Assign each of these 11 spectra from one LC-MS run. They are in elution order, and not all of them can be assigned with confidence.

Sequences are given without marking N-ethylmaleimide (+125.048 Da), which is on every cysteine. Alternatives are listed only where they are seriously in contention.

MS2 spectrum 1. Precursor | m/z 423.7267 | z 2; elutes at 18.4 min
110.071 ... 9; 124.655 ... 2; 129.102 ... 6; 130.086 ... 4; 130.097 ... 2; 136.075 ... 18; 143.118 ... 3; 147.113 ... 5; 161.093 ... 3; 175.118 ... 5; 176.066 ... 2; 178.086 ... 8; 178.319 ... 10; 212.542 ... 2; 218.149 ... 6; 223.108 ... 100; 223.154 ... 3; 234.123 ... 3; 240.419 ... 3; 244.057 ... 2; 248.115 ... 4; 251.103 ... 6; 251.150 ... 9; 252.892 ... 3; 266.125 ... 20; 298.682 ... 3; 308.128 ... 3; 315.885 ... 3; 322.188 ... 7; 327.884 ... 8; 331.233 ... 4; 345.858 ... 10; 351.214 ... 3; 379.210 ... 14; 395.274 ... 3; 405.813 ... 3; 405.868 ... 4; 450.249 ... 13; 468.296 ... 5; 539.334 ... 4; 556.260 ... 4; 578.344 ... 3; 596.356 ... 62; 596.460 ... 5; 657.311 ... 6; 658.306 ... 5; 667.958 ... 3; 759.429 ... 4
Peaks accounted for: 110.07 [H immonium], 129.10 [y1-H2O], 130.09 [y1-NH3], 136.08 [Y immonium], 147.11 [y1], 218.15 [y2], 223.11 [a2], 223.15 [HL-CO internal], 251.10 [b2], 251.15 [HL internal], 266.13 [QH internal], 298.68 [y5++], 322.19 [HLA internal], 331.23 [y3], 379.21 [QHL internal], 450.25 [QHLA internal], 468.30 [y4], 596.36 [y5]
Sequence: YSQHLAK (prob. 0.65); something else (prob. 0.35)

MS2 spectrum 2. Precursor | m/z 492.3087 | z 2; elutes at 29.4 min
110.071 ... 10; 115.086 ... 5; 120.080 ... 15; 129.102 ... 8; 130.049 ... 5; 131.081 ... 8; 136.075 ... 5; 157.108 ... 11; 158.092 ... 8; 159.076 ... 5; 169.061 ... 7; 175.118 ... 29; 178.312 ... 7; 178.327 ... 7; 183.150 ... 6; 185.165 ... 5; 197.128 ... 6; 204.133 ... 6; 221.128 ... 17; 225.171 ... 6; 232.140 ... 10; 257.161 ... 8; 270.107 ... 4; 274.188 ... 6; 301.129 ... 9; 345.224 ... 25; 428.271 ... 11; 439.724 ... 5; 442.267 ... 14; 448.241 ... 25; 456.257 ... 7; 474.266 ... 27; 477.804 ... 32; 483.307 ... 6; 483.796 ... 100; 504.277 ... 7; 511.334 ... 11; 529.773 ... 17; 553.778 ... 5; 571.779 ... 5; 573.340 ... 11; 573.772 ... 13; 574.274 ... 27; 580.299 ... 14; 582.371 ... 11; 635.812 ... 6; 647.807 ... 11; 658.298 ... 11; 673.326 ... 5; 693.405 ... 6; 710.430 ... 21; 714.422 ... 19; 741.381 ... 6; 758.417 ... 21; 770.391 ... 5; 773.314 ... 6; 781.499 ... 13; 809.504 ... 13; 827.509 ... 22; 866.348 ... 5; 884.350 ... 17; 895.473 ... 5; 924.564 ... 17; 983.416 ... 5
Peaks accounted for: 157.11 [y1-H2O], 158.09 [y1-NH3], 175.12 [y1], 257.16 [y2-NH3], 274.19 [y2], 456.26 [y4-NH3], 483.31 [prec-H2O++], 483.80 [prec-NH3++], 511.33 [b5], 582.37 [b6], 693.41 [b7-NH3], 710.43 [b7], 714.42 [y7], 781.50 [a8], 809.50 [b8], 827.51 [y8]
Sequence: RIAGLAQVR (prob. 0.90)

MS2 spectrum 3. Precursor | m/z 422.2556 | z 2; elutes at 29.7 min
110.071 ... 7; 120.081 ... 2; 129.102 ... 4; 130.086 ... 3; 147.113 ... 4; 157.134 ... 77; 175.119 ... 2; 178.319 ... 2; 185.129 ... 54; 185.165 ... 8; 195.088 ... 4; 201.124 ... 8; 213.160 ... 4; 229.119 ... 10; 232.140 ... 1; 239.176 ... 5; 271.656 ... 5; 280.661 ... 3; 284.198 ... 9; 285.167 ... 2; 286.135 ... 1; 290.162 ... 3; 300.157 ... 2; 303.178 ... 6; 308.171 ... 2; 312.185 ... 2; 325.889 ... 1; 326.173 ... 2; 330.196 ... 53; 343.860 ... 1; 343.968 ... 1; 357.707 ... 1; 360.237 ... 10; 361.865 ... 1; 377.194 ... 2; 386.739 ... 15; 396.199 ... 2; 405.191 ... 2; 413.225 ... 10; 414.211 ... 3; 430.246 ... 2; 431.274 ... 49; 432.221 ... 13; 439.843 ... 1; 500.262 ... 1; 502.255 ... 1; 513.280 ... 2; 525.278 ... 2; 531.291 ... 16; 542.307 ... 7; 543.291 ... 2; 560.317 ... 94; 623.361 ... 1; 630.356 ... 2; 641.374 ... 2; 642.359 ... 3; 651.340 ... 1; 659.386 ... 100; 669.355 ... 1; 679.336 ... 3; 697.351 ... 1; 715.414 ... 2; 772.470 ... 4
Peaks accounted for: 129.10 [y1-H2O], 130.09 [y1-NH3], 147.11 [y1], 157.13 [a2], 185.13 [b2], 185.17 [LV-CO internal], 201.12 [VE-CO internal], 213.16 [LV internal], 229.12 [VE internal], 271.66 [y5-H2O++], 280.66 [y5++], 284.20 [b3], 285.17 [AGR internal], 300.16 [VEA internal], 330.20 [y6++], 360.24 [y3], 386.74 [y7++], 414.21 [EAGR internal], 431.27 [y4], 542.31 [y5-H2O], 543.29 [y5-NH3], 560.32 [y5], 641.37 [y6-H2O], 642.36 [y6-NH3], 659.39 [y6], 772.47 [y7]
Sequence: ALVEAGRK (prob. 0.90)

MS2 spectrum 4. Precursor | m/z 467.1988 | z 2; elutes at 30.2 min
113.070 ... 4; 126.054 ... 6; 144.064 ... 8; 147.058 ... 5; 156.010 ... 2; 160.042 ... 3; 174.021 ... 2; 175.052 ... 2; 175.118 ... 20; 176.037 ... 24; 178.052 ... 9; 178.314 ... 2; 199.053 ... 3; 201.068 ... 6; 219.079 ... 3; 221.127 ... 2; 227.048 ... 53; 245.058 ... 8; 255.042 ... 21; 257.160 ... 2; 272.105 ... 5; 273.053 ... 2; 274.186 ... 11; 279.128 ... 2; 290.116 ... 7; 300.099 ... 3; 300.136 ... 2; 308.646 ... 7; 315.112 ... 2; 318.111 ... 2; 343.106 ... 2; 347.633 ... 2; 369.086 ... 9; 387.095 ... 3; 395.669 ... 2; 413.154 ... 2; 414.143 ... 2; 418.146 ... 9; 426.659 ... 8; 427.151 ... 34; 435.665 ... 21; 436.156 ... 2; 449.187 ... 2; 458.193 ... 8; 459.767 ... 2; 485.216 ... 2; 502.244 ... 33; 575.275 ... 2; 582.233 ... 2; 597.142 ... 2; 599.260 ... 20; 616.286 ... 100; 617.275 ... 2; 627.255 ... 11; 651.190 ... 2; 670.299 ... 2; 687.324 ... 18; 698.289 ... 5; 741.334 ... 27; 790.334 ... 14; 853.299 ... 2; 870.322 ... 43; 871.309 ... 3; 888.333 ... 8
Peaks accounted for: -
Sequence: unknown

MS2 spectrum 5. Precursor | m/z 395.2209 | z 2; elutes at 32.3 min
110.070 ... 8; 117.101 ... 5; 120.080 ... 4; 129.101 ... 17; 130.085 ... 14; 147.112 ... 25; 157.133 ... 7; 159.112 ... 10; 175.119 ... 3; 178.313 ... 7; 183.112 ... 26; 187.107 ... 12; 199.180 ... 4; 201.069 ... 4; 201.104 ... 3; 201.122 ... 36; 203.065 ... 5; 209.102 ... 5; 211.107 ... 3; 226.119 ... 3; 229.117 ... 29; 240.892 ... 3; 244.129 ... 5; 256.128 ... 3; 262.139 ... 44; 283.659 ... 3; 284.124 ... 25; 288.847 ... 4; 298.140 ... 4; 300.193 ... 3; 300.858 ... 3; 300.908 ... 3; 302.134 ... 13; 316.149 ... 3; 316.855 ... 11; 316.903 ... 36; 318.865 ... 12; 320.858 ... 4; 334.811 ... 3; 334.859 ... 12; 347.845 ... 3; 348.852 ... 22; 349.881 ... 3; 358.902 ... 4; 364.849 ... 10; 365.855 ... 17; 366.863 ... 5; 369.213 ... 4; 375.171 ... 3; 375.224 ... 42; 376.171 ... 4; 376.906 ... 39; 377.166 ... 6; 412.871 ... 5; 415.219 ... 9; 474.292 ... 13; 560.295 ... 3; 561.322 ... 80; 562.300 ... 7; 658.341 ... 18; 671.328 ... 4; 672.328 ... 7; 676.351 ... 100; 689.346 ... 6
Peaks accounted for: 129.10 [y1-H2O], 130.09 [y1-NH3], 147.11 [y1], 159.11 [SV-CO internal], 187.11 [SV internal], 201.12 [a2], 203.07 [DS internal], 211.11 [b2-H2O], 229.12 [b2], 244.13 [y2-H2O], 262.14 [y2], 284.12 [DSV-H2O internal], 298.14 [b3-H2O], 300.19 [SVL internal], 302.13 [DSV internal], 316.15 [b3], 375.22 [y3], 415.22 [b4], 474.29 [y4], 561.32 [y5], 658.34 [y6-H2O], 676.35 [y6]
Sequence: LDSVLDK (prob. 0.95)

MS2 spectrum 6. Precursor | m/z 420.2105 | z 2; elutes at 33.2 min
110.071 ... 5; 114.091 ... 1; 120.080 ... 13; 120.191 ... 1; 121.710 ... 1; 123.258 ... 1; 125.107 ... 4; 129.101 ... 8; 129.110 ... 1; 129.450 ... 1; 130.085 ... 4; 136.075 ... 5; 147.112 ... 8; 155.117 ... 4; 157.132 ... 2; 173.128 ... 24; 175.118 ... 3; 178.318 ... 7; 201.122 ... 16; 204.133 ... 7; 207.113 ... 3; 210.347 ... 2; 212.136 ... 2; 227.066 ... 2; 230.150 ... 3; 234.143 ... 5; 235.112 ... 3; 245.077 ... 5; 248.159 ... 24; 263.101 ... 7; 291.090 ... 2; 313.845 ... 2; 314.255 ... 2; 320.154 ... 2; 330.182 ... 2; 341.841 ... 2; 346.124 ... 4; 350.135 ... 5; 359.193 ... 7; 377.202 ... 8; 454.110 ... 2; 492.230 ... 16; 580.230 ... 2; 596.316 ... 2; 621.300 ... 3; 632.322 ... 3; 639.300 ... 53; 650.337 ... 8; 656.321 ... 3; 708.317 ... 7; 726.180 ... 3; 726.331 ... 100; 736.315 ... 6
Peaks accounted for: 120.08 [F immonium], 129.10 [y1-H2O], 130.09 [y1-NH3], 147.11 [y1], 173.13 [a2], 201.12 [b2], 227.07 [DE-H2O internal], 230.15 [y2-H2O], 245.08 [DE internal], 248.16 [y2], 263.10 [FD internal], 320.15 [y5++], 330.18 [b3-H2O], 346.12 [DET internal], 350.14 [SFD internal], 359.19 [y3-H2O], 377.20 [y3], 492.23 [y4], 639.30 [y5], 708.32 [y6-H2O], 726.33 [y6]
Sequence: LSFDETK (prob. 0.98)

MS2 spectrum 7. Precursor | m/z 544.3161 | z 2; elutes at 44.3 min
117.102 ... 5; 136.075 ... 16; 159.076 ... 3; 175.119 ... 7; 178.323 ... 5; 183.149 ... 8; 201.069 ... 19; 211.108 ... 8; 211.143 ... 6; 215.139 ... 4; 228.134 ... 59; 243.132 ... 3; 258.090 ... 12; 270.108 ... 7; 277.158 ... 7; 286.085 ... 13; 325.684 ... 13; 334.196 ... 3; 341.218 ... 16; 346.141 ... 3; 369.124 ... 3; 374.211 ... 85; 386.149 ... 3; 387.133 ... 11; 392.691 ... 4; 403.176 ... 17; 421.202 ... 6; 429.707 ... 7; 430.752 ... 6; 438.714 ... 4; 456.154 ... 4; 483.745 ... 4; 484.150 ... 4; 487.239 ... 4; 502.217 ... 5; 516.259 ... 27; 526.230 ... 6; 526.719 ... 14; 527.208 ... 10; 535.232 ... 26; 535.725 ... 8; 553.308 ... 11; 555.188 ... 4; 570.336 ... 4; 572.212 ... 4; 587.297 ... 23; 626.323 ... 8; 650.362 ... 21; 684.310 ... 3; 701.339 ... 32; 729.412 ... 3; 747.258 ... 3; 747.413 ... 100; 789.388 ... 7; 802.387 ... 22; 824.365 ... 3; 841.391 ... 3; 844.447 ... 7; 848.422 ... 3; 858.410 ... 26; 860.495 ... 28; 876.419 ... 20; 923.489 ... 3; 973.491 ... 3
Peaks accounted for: 175.12 [y1], 183.15 [LP-CO internal], 211.11 [b2-NH3], 211.14 [LP internal], 228.13 [b2], 277.16 [y5++], 325.68 [y6++], 341.22 [b3], 374.21 [y7++], 430.75 [y8++], 553.31 [y5], 650.36 [y6], 747.41 [y7], 860.50 [y8]
Sequence: VQLPPPPSPR (prob. 0.90)

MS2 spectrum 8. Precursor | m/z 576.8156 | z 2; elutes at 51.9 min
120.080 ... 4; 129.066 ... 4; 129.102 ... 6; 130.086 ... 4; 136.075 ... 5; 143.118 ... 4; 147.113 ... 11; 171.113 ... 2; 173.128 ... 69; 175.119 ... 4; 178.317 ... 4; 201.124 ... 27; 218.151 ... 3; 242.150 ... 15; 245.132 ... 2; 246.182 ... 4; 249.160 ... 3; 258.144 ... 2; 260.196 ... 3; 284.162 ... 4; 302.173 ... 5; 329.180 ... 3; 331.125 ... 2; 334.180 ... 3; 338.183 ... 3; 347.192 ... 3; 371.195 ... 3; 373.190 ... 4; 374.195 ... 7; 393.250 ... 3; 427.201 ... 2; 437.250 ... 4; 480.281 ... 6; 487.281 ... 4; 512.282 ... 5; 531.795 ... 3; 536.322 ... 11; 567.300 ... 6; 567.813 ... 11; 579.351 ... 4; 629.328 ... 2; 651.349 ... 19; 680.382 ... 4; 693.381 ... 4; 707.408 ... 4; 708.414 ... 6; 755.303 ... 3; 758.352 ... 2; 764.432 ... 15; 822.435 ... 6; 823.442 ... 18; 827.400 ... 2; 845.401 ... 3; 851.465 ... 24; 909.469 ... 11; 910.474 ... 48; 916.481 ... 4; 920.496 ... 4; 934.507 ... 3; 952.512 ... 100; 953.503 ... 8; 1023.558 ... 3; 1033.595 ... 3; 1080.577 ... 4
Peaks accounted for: -
Sequence: not identified
Seems to contain ions of: AGLSDQVSFVK (2+), giving 129.07 [b2], 147.11 [y1], 242.15 [b3], 246.18 [y2], 329.18 [b4], 393.25 [y3], 480.28 [y4], 579.35 [y5], 707.41 [y6], 822.44 [y7], 909.47 [y8]

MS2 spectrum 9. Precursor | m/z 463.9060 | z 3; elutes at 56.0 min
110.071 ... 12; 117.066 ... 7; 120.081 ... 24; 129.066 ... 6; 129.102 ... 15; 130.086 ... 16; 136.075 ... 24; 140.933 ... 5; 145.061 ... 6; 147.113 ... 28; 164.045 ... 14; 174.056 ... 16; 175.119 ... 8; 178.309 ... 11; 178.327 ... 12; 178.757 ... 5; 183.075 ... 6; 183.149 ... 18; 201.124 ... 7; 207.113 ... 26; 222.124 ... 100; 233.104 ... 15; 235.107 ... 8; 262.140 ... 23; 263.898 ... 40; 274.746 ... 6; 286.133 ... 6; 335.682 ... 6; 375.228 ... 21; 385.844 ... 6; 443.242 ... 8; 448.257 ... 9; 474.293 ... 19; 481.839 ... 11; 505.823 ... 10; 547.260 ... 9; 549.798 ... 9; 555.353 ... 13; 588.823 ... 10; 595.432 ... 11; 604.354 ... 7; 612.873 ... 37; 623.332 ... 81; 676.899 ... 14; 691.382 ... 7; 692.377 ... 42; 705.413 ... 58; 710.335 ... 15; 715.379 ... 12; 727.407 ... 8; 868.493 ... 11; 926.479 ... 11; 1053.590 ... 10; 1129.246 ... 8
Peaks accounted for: -
Sequence: not identified

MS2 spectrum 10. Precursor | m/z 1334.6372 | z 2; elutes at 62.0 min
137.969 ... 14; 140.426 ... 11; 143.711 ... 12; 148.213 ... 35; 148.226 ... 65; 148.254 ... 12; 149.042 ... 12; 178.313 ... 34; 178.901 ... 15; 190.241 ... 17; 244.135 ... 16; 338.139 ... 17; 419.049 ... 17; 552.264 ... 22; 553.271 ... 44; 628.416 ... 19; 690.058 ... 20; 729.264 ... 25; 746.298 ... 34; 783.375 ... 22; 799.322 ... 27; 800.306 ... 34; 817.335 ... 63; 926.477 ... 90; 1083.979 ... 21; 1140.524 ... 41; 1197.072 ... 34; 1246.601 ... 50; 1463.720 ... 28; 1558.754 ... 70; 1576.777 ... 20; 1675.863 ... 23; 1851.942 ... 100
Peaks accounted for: -
Sequence: unassigned

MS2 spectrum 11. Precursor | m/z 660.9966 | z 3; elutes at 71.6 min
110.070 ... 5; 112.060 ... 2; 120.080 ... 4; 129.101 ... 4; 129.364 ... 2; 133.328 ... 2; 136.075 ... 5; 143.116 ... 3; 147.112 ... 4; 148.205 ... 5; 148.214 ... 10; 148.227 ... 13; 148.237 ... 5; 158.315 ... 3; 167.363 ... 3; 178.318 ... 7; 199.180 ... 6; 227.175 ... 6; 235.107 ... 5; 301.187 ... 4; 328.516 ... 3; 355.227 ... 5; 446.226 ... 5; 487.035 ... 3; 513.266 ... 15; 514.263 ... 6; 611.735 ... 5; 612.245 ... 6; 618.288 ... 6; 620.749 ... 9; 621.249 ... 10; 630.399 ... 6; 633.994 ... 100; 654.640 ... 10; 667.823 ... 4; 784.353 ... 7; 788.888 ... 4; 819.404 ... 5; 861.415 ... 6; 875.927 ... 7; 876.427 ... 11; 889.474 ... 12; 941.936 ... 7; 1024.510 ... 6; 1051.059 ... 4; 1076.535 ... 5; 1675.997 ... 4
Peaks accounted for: -
Sequence: no peptide assigned

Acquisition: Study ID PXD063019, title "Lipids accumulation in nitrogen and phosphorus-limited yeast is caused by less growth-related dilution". Species in the dataset: Yarrowia lipolytica and Rhodotorula toruloides. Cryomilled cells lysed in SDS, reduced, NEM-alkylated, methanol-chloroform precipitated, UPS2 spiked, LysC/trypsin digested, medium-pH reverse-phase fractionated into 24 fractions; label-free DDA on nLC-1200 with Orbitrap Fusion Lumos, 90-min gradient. Conditions of this sample: strain: IFO0880; material: cells; method: label-free data-dependent acquisition, Orbitrap Fusion Lumos. Proteins were digested with trypsin. Ion dissociation was performed by HCD.